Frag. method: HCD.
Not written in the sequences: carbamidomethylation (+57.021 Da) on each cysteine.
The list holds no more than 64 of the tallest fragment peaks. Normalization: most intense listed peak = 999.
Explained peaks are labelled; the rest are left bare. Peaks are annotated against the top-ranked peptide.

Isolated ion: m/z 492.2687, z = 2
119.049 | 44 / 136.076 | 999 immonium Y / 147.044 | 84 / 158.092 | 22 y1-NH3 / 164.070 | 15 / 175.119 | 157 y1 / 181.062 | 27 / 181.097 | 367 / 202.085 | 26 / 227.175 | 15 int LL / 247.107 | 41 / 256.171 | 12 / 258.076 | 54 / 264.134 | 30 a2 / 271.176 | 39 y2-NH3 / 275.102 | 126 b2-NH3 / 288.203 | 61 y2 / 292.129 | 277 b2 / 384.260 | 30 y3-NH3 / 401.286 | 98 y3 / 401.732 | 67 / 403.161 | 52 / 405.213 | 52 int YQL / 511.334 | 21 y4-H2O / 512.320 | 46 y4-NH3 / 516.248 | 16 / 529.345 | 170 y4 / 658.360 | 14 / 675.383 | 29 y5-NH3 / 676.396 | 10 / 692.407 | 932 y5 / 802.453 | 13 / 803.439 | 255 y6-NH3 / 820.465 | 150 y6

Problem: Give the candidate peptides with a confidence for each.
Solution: YQYQLLR
Estimated confidence: 99%
Other contenders: none close

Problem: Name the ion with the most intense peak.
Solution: m/z 136.076 is due to immonium Y, that is, the immonium ion of tyrosine.

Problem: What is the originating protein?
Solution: CCR4-NOT transcription complex subunit 7 (CNOT7, Q9UIV1), residues 60 to 66; it is shared, with other genes numbering 1.

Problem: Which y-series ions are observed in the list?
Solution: y1, y2, y3, y4, y5 and y6.

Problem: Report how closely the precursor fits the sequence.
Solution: By calculation the m/z is 492.2691, which means an error of -0.8 ppm.